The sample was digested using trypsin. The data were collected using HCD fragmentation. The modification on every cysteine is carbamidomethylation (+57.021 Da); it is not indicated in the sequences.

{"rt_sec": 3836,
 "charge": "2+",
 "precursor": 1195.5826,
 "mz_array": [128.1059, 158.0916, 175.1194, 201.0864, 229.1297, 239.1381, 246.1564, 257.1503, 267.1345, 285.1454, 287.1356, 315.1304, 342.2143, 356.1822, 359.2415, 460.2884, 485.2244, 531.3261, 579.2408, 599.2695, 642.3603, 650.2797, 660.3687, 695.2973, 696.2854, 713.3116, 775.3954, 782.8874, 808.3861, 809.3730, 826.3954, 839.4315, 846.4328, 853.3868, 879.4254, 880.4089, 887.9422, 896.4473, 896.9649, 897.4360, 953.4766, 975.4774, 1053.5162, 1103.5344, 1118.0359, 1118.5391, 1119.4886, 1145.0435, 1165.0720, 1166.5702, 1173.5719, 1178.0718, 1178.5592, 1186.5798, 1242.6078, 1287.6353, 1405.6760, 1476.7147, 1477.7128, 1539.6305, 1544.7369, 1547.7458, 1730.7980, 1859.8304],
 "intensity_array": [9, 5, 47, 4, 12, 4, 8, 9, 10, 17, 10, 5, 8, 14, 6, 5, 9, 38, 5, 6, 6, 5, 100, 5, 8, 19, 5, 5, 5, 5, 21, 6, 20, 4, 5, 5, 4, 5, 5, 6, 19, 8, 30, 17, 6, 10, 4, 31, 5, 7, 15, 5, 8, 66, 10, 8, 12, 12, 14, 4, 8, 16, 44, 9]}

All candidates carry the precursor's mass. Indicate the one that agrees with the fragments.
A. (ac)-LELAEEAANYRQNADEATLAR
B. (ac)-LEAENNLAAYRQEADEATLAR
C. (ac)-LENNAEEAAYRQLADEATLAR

B = (ac)-LEAENNLAAYRQEADEATLAR.

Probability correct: 99%
Assignments: a1 at 128.1059 | y1-NH3 at 158.0916 | y1 at 175.1194 | int. EA at 201.0864 | y2-NH3 at 229.1297 | y2 at 246.1564 | a2 at 257.1503 | b2-H2O at 267.1345 | b2 at 285.1454 | int. AEN at 315.1304 | y3-NH3 at 342.2143 | b3 at 356.1822 | y3 at 359.2415 | y4 at 460.2884 | b4 at 485.2244 | y5 at 531.3261 | b5 at 599.2695 | y6-H2O at 642.3603 | y6 at 660.3687 | b6-H2O at 695.2973 | b6-NH3 at 696.2854 | b6 at 713.3116 | y7 at 775.3954 | y14 2+ at 782.8874 | b14 2+ at 808.3861 | b7-NH3 at 809.3730 | b7 at 826.3954 | y15 2+ at 839.4315 | y8 at 846.4328 | b8-H2O at 879.4254 | b8-NH3 at 880.4089 | y16-NH3 2+ at 887.9422 | y16 2+ at 896.4473 | b8 at 897.4360 | y17 2+ at 953.4766 | y9 at 975.4774 | y19 2+ at 1053.5162 | y10 at 1103.5344 | y20 2+ at 1118.0359 | y20 2+ 13C at 1118.5391 | parent-H2O 2+ at 1186.5798 | y11-NH3 at 1242.6078 | b11 at 1287.6353 | y12-NH3 at 1405.6760 | y13-NH3 at 1476.7147 | y13-NH3 13C at 1477.7128 | b13 at 1544.7369 | y14-NH3 at 1547.7458 | b15 at 1730.7980 | b16 at 1859.8304